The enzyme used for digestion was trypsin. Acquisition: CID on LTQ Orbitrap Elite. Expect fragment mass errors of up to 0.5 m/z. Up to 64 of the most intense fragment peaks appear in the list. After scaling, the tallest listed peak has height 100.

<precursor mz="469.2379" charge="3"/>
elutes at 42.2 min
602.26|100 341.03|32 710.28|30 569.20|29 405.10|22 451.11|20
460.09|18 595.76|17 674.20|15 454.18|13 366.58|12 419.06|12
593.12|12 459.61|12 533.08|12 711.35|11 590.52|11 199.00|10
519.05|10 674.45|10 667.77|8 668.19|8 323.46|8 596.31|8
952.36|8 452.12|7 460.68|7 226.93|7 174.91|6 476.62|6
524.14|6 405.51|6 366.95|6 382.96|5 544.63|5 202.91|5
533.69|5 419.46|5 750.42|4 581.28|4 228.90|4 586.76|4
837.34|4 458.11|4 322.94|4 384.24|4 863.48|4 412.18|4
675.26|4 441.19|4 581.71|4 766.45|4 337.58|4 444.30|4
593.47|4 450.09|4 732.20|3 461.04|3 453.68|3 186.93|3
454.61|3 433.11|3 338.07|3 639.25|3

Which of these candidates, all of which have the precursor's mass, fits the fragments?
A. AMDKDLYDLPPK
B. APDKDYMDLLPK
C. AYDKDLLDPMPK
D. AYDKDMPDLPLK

Answer A: AMDKDLYDLPPK.

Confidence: secure, 99%
Ion assignments: 174.91 [a2], 202.91 [b2], 337.58 [b6^2+], 341.03 [y3], 366.58 [y6^2+], 419.06 [b7^2+], 454.18 [y4], 476.62 [b8^2+], 533.08 [b9^2+ or a5], 544.63 [y9^2+], 569.20 [y5], 581.71 [b10^2+], 602.26 [y10^2+], 667.77 [y11^2+], 674.20 [b6], 732.20 [y6], 837.34 [b7], 952.36 [b8]